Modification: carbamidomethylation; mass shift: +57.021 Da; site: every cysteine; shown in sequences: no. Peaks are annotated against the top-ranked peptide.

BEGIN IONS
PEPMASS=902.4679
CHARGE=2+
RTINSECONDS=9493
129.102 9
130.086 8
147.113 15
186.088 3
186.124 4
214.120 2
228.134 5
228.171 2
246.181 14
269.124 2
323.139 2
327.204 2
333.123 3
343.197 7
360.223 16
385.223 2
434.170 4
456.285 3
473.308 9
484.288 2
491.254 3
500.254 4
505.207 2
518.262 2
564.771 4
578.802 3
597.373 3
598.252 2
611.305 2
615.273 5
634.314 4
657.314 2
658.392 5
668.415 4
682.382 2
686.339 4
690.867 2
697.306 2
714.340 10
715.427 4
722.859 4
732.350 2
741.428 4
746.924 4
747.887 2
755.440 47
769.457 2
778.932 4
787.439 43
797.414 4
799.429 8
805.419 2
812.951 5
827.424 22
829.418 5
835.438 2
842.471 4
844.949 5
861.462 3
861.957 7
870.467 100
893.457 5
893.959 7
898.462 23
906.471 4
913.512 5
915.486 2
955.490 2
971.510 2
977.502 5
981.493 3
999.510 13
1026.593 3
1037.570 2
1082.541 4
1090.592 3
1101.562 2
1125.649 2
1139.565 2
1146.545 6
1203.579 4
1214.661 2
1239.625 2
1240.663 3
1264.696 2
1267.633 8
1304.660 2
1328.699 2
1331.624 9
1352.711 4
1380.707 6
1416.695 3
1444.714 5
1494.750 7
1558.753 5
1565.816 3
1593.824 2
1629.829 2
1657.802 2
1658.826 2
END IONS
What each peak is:
- 147.113: y1 +K
- 246.181: y2 +V
- 360.223: y3 +N
- 473.308: y4 +L
- 658.392: y6 +GQ
- 805.419: y7 +M(ox)
- 906.471: y8 +T
- 977.502: y9 +A
- 1090.592: y10 +L
- 787.439: y14^2
- 844.949: y15^2 +D
- 615.273: b5
- 714.340: b6 +V
- 827.424: b7 +L
- 898.462: b8 +A
- 999.510: b9 +T
- 1146.545: b10 +M(ox)
- 1331.624: b12 +GQ
- 1444.714: b13 +L
- 722.859: b13^2
- 1558.753: b14 +N
- 829.418: b15^2 +V
- 129.102: y1-H2O
- 130.086: y1-NH3
- 228.171: y2-H2O
- 343.197: y3-NH3
- 456.285: y4-NH3
- 741.428: y7-CH4SO
- 842.471: y8-CH4SO
- 913.512: y9-CH4SO
- 1026.593: y10-CH4SO
- 755.440: y14-CH4SO^2
- 778.932: y14-NH3^2
- 812.951: y15-CH4SO^2
- 598.252: b5-NH3
- 981.493: b9-H2O
- 491.254: b9-H2O^2
- 1082.541: b10-CH4SO
- 564.771: b10-H2O^2
- 1139.565: b11-CH4SO
- 1267.633: b12-CH4SO
- 657.314: b12-H2O^2
- 1380.707: b13-CH4SO
- 1494.750: b14-CH4SO
- 1593.824: b15-CH4SO
- 799.429: a7
- 870.467: a8
- 971.510: a9
- 893.457: precursor-H2O^2
- 893.959: precursor-NH3^2
- 186.088: int(GQ)
- 186.124: int(NV-CO)
- 214.120: int(NV)
- 228.134: int(LN)
- 327.204: int(LNV)
- 333.123: int(M(ox)GQ)
- 434.170: int(TM(ox)GQ)
- 484.288: int(LRDV)
Best match: DDLRDVLATM(ox)GQLNVK, probability 99%
Modifications: oxidation on M10 | Elemental formula: C75H130N22O27S | Calculated mass: 1802.9196 Da | Precursor error: +0.9 ppm | Intensity explained: 83% | Bond coverage: 12 of 15 | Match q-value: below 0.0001 | Organism: Danio rerio | Precursor neutral mass: 1802.921 Da | Order not fixed by the main ion series: L3-D5, G11-Q12

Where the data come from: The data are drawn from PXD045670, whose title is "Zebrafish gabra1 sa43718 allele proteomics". Sample source (organism): Danio rerio. TCA precipitation, PreOmics iST tryptic digestion, C18 nanoLC (180 min gradient), Q Exactive Plus DDA top10 positive mode, label-free spectral counts. Sample conditions: material: whole brain homogenate. Digest: trypsin.